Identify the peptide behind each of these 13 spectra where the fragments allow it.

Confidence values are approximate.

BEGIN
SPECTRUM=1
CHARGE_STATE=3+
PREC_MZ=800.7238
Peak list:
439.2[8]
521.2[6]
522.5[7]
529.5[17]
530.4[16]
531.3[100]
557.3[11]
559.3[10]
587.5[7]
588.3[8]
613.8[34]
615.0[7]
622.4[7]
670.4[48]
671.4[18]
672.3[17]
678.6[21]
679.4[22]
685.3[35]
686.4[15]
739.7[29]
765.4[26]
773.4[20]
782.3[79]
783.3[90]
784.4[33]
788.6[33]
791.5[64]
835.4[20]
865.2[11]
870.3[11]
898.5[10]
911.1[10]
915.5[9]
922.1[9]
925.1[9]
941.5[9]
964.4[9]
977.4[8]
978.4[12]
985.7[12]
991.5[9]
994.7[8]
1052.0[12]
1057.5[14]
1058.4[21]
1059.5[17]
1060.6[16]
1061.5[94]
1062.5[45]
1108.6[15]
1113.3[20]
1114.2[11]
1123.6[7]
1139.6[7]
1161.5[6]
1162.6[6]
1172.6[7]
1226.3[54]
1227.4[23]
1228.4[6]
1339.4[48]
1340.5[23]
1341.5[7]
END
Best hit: VFIM(+15.99)DSC(+57.02)DELIPEYLNFIR(+10.01), probability 90%
Ions assigned: 559.3 (y4) | 672.3 (y5 +L) | 835.4 (y6 +Y) | 964.4 (y7 +E) | 1061.5 (y8 +P) | 531.3 (y8^2+) | 588.3 (y9^2+ +I) | 1113.3 (b9) | 557.3 (b9^2+) | 1226.3 (b10 +L) | 613.8 (b10^2+) | 1339.4 (b11 +I) | 670.4 (b11^2+) | 783.3 (b13^2+ +PE) | 978.4 (b16^2+ +YLN) | 1052.0 (b17^2+ +F) | 1108.6 (b18^2+ +I) | 1062.5 (y8 13C) | 1114.2 (b9 13C) | 1227.4 (b10 13C) | 1340.5 (b11 13C)

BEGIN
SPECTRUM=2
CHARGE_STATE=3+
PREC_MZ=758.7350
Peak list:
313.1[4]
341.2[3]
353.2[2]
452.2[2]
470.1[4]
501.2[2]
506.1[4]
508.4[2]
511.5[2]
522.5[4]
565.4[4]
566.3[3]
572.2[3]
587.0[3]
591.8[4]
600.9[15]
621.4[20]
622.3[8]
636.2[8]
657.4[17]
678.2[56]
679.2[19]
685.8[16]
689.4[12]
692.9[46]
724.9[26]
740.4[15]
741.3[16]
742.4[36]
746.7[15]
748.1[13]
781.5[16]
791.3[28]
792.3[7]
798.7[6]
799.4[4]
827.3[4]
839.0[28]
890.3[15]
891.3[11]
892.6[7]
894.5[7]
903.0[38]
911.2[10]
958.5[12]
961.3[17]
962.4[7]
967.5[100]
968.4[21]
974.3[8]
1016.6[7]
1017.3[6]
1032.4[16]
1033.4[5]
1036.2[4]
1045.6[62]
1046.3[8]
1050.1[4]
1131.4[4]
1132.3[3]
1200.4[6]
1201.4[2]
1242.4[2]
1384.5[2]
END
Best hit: unidentified

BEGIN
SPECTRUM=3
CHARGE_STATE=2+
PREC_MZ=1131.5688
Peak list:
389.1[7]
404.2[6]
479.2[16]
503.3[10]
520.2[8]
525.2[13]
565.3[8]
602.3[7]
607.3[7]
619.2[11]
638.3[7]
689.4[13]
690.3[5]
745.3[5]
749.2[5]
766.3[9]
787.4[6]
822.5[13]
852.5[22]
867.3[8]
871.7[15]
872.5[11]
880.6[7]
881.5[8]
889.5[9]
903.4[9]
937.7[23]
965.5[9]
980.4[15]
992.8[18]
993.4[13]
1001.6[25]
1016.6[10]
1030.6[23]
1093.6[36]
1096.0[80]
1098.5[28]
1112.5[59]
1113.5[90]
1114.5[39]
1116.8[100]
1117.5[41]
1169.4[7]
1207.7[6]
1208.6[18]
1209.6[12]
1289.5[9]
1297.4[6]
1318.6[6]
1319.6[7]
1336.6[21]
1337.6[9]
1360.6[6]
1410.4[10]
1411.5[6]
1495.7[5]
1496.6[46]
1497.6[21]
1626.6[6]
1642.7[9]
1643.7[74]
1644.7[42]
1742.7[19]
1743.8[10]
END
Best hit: MEQMVFC(+57.02)QDQIYSVVLK(+8.01)K(+8.01), probability 99%
Ions assigned: 404.2 (y3 +LK(+8.01)K(+8.01)) | 503.3 (y4 +V) | 602.3 (y5 +V) | 689.4 (y6 +S) | 852.5 (y7 +Y) | 965.5 (y8 +I) | 1093.6 (y9 +Q) | 1208.6 (y10 +D) | 1336.6 (y11 +Q) | 1496.6 (y12 +C(+57.02)) | 1643.7 (y13 +F) | 822.5 (y13^2+) | 937.7 (y15^2+ +MV) | 1001.6 (y16^2+ +Q) | 389.1 (b3 +MEQ) | 520.2 (b4 +M) | 619.2 (b5 +V) | 766.3 (b6 +F) | 1169.4 (b9 +C(+57.02)QD) | 1297.4 (b10 +Q) | 1410.4 (b11 +I) | 1318.6 (y11-H2O) | 1319.6 (y11-NH3) | 1626.6 (y13-NH3) | 749.2 (b6-NH3) | 1742.7 (y14 or b14-NH3) | 690.3 (y6 13C) | 1209.6 (y10 13C) | 1337.6 (y11 13C) | 1411.5 (b11 13C) | 1497.6 (y12 13C) | 1644.7 (y13 13C)

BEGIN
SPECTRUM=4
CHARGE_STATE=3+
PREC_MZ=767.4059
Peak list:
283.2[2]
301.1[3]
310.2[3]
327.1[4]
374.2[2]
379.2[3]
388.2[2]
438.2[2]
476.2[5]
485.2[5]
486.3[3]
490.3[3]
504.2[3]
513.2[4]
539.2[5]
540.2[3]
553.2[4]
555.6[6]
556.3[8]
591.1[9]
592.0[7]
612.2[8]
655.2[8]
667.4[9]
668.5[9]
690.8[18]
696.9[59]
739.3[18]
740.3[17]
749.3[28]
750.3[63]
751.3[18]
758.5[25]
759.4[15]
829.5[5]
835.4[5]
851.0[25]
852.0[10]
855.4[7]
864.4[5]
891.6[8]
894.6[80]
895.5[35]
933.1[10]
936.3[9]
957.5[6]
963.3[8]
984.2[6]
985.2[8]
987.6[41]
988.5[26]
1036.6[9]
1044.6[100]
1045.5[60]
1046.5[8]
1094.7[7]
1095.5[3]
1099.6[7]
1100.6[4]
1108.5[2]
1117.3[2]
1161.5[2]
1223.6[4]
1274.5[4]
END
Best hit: LVNWSC(+57.02)TLNSAISDIEVDK(+4.03)K(+4.03), probability 90%
Ions assigned: 283.2 (y2 +K(+4.03)K(+4.03)) | 739.3 (y6) | 851.0 (y15^2+) | 894.6 (y16^2+ +S) | 987.6 (y17^2+ +W) | 1044.6 (y18^2+ +N) | 696.9 (y18^3+) | 327.1 (b3 +LVN) | 513.2 (b4 +W) | 1036.6 (y9-H2O) | 310.2 (b3-NH3) | 957.5 (b8-NH3)

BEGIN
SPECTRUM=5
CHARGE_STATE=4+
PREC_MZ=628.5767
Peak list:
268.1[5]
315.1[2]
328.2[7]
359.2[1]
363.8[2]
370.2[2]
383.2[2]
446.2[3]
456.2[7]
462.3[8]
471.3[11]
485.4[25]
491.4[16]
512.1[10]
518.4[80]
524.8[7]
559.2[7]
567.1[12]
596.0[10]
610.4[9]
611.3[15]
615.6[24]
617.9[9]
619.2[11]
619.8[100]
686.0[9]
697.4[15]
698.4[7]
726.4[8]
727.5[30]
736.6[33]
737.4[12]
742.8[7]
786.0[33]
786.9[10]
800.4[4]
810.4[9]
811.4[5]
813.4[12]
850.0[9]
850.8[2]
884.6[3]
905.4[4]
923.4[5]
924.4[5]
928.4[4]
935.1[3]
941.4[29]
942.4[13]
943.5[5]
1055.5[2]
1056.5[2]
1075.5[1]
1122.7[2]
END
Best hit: K(+8.01)HFGEFFNLNQTVQSTIEDIK(+8.01), probability 90%
Ions assigned: 268.1 (y2 +IK(+8.01)) | 383.2 (y3 +D) | 512.1 (y4 +E) | 726.4 (y6 +TI) | 813.4 (y7 +S) | 941.4 (y8 +Q) | 471.3 (y8^2+) | 686.0 (b11^2+) | 736.6 (b12^2+ +T) | 491.4 (b12^3+) | 786.0 (b13^2+ +V) | 850.0 (b14^2+ +Q) | 567.1 (b14^3+) | 596.0 (b15^3+ +S) | 923.4 (y8-H2O) | 924.4 (y8-NH3) | 727.5 (b12-H2O^2+) | 518.4 (b13-H2O^3+) | 942.4 (y8 13C)

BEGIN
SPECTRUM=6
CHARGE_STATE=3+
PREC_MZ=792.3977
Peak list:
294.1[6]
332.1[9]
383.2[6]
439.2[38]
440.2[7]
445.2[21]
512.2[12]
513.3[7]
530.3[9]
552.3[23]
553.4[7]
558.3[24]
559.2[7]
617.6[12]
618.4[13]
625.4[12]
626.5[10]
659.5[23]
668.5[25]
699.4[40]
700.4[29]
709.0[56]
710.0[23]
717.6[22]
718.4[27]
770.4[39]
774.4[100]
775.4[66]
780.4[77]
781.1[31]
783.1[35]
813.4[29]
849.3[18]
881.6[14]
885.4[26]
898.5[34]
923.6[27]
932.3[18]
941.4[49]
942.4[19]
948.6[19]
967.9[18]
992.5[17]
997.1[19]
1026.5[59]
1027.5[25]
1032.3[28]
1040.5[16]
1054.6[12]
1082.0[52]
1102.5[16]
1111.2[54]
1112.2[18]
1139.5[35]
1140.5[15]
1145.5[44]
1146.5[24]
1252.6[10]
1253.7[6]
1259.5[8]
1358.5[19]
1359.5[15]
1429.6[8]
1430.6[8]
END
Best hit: HFGEFFNLNQTVQSTIEDIK(+8.01), probability 99%
Ions assigned: 383.2 (y3 +DIK(+8.01)) | 512.2 (y4 +E) | 625.4 (y5 +I) | 813.4 (y7 +ST) | 941.4 (y8 +Q) | 1040.5 (y9 +V) | 618.4 (b5) | 992.5 (b8 +FNL) | 617.6 (b10^2+ +NQ) | 668.5 (b11^2+ +T) | 717.6 (b12^2+ +V) | 932.3 (b16^2+) | 997.1 (b17^2+ +E) | 1054.6 (b18^2+ +D) | 1111.2 (b19^2+ +I) | 659.5 (b11-H2O^2+) | 709.0 (b12-H2O^2+) | 923.6 (b16-H2O^2+ or y8-H2O) | 942.4 (y8 13C)

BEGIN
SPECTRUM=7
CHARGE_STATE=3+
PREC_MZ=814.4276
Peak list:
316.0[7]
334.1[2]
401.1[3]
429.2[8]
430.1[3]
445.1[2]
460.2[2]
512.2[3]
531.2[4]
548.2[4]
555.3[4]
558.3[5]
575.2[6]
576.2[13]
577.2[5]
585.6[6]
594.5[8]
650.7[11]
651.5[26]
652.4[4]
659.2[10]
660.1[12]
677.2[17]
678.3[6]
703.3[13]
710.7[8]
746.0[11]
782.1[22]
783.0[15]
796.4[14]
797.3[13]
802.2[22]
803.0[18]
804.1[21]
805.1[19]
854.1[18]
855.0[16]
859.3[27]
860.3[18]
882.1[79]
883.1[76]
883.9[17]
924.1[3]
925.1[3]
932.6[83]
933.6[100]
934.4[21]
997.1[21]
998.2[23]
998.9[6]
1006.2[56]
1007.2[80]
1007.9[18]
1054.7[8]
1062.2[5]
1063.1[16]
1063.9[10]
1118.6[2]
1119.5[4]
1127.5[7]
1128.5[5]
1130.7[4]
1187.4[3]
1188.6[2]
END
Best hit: GEELFTGVVPILVELDGDVNGHK(+4.03), probability 85%; alternatively something unlisted, probability 15%
Ions assigned: 650.7 (y12^2+) | 933.6 (y18^2+) | 1007.2 (y19^2+ +F) | 316.0 (b3 +GEE) | 429.2 (b4 +L) | 576.2 (b5 +F) | 677.2 (b6 +T) | 932.6 (b9 +GVV) | 998.2 (y19-H2O^2+) | 1054.7 (y20-H2O^2+) | 659.2 (b6-H2O) | 548.2 (a5) | 430.1 (b4 13C) | 577.2 (b5 13C) | 678.3 (b6 13C)

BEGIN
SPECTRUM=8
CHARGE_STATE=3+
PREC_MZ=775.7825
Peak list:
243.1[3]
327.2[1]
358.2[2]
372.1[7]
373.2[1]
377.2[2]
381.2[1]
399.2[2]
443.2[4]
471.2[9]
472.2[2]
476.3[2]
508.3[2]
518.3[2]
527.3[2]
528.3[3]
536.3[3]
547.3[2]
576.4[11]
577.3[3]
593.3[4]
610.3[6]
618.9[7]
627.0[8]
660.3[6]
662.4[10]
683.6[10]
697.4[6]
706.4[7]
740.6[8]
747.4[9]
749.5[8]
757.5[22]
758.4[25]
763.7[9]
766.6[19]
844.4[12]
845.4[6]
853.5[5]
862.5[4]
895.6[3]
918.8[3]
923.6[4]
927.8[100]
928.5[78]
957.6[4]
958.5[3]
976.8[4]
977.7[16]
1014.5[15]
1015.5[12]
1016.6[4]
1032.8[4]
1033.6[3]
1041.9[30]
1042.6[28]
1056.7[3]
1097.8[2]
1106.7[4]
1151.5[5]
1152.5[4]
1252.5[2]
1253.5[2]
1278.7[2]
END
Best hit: IEEVPELPLVVEDK(+4.03)VEGYK(+4.03)K(+4.03), probability 80%; alternatively something unlisted, probability 20%
Ions assigned: 758.4 (y13^2+) | 927.8 (y16^2+ +PEL) | 977.7 (y17^2+ +V) | 1041.9 (y18^2+ +E) | 1106.7 (y19^2+ +E) | 243.1 (b2 +IE) | 372.1 (b3 +E) | 471.2 (b4 +V) | 697.4 (b6 +PE) | 749.5 (y13-H2O^2+) | 443.2 (a4) | 373.2 (b3 13C) | 472.2 (b4 13C)

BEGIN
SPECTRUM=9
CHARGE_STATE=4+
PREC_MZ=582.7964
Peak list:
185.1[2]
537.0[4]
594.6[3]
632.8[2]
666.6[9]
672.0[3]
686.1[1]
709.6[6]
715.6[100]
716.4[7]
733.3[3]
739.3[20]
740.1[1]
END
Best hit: LAFTDVSIKN(+0.98)FEEFFNLHR, probability 50%; alternatively LAFTDVSIKNFEEFFN(+0.98)LHR, probability 25%; alternatively something unlisted, probability 25%
The peaks do not settle the modification site.
Ions assigned for the first candidate: 594.6 (y14^3+) | 666.6 (y16^3+ +TD) | 715.6 (y17^3+ +F) | 185.1 (b2 +LA) | 537.0 (b10-H2O^2+) | 739.3 (y18^3+ or b13-H2O^2+)

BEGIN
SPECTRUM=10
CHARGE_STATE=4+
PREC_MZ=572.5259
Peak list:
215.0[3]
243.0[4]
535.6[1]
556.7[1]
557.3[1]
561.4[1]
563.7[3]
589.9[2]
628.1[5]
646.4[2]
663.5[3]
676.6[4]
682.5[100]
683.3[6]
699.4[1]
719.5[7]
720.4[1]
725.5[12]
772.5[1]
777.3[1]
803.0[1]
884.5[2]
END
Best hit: LEYNYNSHNVYIMADK(+57.02)QK, probability 25%; alternatively LEYNYNSHNVYIMAD(+57.02)KQK, probability 5%; alternatively something unlisted, probability 70%
The peaks do not settle the modification site.
Ions assigned for the first candidate: 682.5 (y16^3+) | 725.5 (y17^3+ +E) | 243.0 (b2 +LE) | 215.0 (a2)

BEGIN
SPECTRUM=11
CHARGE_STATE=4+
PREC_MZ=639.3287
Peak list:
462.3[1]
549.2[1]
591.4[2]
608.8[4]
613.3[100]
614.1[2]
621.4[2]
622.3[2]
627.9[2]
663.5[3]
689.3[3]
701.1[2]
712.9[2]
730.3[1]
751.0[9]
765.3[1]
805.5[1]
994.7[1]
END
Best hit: AQNAIAGEGMGISH(+57.02)ELITLEISSR, probability 15%; alternatively AQNAIAGEGM(+57.02)GISHELITLEISSR, probability 5%; alternatively (+57.02)-AQNAIAGEGMGISHELITLEISSR, probability 5%; alternatively something unlisted, probability 75%
The peaks do not settle the modification site.
Ions assigned for the first candidate: no assignments

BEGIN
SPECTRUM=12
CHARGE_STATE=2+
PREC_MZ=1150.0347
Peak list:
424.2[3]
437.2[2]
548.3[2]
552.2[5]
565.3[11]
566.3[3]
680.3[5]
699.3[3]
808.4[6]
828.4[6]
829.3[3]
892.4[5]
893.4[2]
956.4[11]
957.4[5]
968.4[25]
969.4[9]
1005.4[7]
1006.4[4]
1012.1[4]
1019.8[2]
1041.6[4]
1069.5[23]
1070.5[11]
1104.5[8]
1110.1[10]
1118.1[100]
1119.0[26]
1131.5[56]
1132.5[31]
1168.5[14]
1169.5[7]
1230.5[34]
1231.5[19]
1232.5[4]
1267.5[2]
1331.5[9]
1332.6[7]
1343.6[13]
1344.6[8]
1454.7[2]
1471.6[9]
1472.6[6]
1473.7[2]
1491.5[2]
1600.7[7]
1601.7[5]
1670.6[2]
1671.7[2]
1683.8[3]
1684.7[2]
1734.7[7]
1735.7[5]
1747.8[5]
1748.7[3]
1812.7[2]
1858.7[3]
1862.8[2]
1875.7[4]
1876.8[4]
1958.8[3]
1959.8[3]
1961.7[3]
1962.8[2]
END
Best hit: (+26.02)-LHFQM(+15.99)EQIVYC(+57.02)QDQVYR, probability 85%; alternatively something unlisted, probability 15%
Ions assigned: 437.2 (y3 +VYR) | 565.3 (y4 +Q) | 680.3 (y5 +D) | 808.4 (y6 +Q) | 968.4 (y7 +C(+57.02)) | 1131.5 (y8 +Y) | 1230.5 (y9 +V) | 1343.6 (y10 +I) | 1471.6 (y11 +Q) | 1600.7 (y12 +E) | 1747.8 (y13 +M(+15.99)) | 1875.7 (y14 +Q) | 1012.1 (y15^2+ +F) | 424.2 (b3 +(+26.02)-LHF) | 552.2 (b4 +Q) | 699.3 (b5 +M(+15.99)) | 828.4 (b6 +E) | 956.4 (b7 +Q) | 1069.5 (b8 +I) | 1168.5 (b9 +V) | 1331.5 (b10 +Y) | 1491.5 (b11 +C(+57.02)) | 1734.7 (b13 +QD) | 1862.8 (b14 +Q) | 1961.7 (b15 +V) | 548.3 (y4-NH3) | 1454.7 (y11-NH3) | 1858.7 (y14-NH3) | 829.3 (b6 13C) | 957.4 (b7 13C) | 969.4 (y7 13C) | 1070.5 (b8 13C) | 1132.5 (y8 13C) | 1169.5 (b9 13C) | 1231.5 (y9 13C) | 1332.6 (b10 13C) | 1344.6 (y10 13C) | 1472.6 (y11 13C) | 1735.7 (b13 13C) | 1748.7 (y13 13C) | 1876.8 (y14 13C) | 1962.8 (b15 13C)

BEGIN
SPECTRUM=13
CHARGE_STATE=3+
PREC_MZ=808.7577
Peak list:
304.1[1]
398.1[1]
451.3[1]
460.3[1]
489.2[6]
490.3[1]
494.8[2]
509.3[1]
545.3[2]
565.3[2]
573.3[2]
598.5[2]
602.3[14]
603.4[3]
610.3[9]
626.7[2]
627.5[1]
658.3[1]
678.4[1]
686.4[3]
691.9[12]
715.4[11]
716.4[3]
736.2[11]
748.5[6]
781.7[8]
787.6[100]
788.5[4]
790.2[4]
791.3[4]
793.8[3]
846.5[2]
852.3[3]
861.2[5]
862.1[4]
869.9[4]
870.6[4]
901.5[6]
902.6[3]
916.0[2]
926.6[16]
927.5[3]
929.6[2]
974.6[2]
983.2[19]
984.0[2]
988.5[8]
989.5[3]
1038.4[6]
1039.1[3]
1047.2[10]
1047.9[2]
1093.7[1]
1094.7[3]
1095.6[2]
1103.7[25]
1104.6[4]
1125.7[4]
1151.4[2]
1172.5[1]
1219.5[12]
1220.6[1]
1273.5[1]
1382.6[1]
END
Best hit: AM(+15.99)LQLLQDKDTYSWLLK(+57.02)ER, probability 65%; alternatively AM(+15.99)LQLLQDKDTYSWLLKE(+57.02)R, probability 10%; alternatively something unlisted, probability 25%
The peaks do not settle the modification site.
Ions assigned for the first candidate: 489.2 (y3 +K(+57.02)ER) | 602.3 (y4 +L) | 715.4 (y5 +L) | 901.5 (y6 +W) | 988.5 (y7 +S) | 748.5 (y11^2+) | 869.9 (y13^2+ +QD) | 926.6 (y14^2+ +L) | 983.2 (y15^2+ +L) | 1047.2 (y16^2+ +Q) | 1103.7 (y17^2+ +L) | 736.2 (y17^3+) | 573.3 (b5) | 686.4 (b6 +L) | 1125.7 (b18^2+) | 1094.7 (y17-H2O^2+) | 846.5 (b14-H2O^2+) | 490.3 (y3 13C) | 603.4 (y4 13C) | 716.4 (y5 13C) | 902.6 (y6 13C) | 989.5 (y7 13C)

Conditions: The sample originates from Homo sapiens. SILAC-labelled 293T cells transfected with tagged constructs; streptavidin affinity purification; pooled samples on SDS-PAGE, in-gel trypsin digestion; nanoLC C18 reversed phase, Orbitrap Velos Pro, data-dependent Top20 CID. Protein cleavage by trypsin. Spectra were acquired on LTQ Orbitrap Velos. Fragment masses are of low resolution, good to about 0.5 m/z.